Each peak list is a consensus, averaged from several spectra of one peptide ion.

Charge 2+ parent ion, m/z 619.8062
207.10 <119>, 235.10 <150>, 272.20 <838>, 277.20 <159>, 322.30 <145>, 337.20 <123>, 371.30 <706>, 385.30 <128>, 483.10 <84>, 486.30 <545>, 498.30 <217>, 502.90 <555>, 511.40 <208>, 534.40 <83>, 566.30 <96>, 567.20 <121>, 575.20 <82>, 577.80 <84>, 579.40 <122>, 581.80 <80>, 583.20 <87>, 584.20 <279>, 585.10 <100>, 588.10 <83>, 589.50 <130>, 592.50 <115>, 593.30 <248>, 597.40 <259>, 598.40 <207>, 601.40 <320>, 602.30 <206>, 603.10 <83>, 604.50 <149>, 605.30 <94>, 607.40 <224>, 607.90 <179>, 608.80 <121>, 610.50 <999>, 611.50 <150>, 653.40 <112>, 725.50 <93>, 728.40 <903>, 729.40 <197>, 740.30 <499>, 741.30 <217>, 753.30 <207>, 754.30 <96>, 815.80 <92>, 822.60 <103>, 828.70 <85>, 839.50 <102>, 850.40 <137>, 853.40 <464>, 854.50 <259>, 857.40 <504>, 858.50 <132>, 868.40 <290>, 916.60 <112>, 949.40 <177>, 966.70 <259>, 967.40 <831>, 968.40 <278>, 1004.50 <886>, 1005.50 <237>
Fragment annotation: 272.20 y2 +PR, 371.30 y3 +V, 486.30 y4 +D, 728.40 y6 +LE, 857.40 y7 +E, 1004.50 y8 +F, 502.90 y8++, 235.10 b2 +YA, 753.30 b6, 868.40 b7 +D, 967.40 b8 +V, 839.50 y7-H2O, 850.40 b7-H2O, 949.40 b8-H2O, 207.10 a2, 610.50 p-H2O++, 729.40 y6 13C, 754.30 b6 13C, 858.50 y7 13C, 968.40 b8 13C, 1005.50 y8 13C
Putative peptide: YAFELEDVPR - 99%
Elemental formula: C57H83N13O18
Matched intensity: 56%

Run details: Sampled organism(s): Schizosaccharomyces pombe. Ion dissociation was performed by CID. Fragment m/z values are accurate only to about 0.5.